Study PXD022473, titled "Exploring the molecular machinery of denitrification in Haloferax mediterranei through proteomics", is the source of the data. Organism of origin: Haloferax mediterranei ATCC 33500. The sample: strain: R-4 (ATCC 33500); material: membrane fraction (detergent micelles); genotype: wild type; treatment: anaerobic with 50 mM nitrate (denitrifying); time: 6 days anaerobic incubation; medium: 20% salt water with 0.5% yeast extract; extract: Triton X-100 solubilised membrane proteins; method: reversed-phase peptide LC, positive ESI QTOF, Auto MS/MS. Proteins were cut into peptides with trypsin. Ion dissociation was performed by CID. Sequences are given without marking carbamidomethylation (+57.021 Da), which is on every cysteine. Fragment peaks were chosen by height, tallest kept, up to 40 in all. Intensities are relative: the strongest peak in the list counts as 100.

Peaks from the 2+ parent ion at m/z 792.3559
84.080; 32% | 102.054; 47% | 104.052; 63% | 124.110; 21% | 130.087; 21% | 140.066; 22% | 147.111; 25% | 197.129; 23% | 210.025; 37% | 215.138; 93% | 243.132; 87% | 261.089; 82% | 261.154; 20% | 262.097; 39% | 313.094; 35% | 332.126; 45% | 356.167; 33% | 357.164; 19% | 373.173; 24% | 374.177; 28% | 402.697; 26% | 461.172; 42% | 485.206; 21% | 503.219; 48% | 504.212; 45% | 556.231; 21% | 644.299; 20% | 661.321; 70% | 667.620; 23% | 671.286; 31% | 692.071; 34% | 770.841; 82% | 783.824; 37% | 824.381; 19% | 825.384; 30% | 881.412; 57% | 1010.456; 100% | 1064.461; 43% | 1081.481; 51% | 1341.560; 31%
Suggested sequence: EIMEAEGYNK(+43.01)DNK (confidence 0.85)
Modified residues: carbamylation on K10
Formula: C65H102N18O26S
Precursor mass error: +2.5 ppm
Share of listed intensity explained: 64%
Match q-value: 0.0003
Protein: ABC transporter substrate-binding protein (dppA, I3R0P6)
Protein positions: 424-436
Assignments: {"y1": 147.111, "y2": 261.154, "y5": 661.321, "y6": 824.381, "y7": 881.412, "y8": 1010.456, "y9": 1081.481, "y11": 1341.560, "y11++": 671.286, "b2": 243.132, "b3": 374.177, "b4": 503.219, "y1-NH3": 130.087, "y5-NH3": 644.299, "y9-NH3": 1064.461, "b4-H2O": 485.206, "a1": 102.054, "a2": 215.138, "int(ME)": 261.089, "int(MEA)": 332.126, "imm. K-NH3": 84.080, "imm. M": 104.052}